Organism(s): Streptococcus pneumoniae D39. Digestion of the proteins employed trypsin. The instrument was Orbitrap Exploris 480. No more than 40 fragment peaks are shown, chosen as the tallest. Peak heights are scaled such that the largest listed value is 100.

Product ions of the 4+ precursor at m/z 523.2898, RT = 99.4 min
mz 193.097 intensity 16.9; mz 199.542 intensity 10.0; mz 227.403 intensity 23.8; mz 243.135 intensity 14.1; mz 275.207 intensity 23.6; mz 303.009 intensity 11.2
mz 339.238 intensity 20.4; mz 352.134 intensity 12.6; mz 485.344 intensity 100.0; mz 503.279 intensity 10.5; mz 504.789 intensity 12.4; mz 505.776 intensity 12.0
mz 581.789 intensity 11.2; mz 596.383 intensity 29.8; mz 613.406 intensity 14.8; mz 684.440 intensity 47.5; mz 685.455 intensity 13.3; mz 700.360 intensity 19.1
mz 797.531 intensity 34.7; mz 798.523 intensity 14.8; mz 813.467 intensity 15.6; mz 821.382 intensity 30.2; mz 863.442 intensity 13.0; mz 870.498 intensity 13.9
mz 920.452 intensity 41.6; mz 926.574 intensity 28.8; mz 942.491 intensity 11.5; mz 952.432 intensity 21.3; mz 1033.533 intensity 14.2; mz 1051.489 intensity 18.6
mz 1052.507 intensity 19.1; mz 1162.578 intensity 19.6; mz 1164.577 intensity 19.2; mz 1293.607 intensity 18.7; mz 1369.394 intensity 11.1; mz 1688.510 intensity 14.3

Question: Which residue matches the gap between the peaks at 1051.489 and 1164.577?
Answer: Gap: 113.088 | Match: leucine or isoleucine (L/I) | Residue mass: 113.084

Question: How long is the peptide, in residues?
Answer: Residues: 18.

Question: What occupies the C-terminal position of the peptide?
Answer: Residue: lysine (K).

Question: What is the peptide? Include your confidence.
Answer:
1. MGYISREDVLELAQPLKK [0.99]

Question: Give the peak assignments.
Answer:
485.344	y4
684.440	y6
797.531	y7
596.383	y5-NH3
926.574	y8
275.207	y2
952.432	b8
339.238	internal-PLK
1164.577	b10
1293.607	b11
1051.489	b9
813.467	y14++
613.406	y5
243.135	internal-LE
352.134	b3

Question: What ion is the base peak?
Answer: What appears at m/z 485.344 is y4, namely the last 4 residues (PLKK), charge 1+.

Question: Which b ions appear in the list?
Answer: b3, b8, b9, b10 and b11.

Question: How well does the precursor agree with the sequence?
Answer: The calculated m/z comes out at 523.2883, for an error of +2.8 ppm.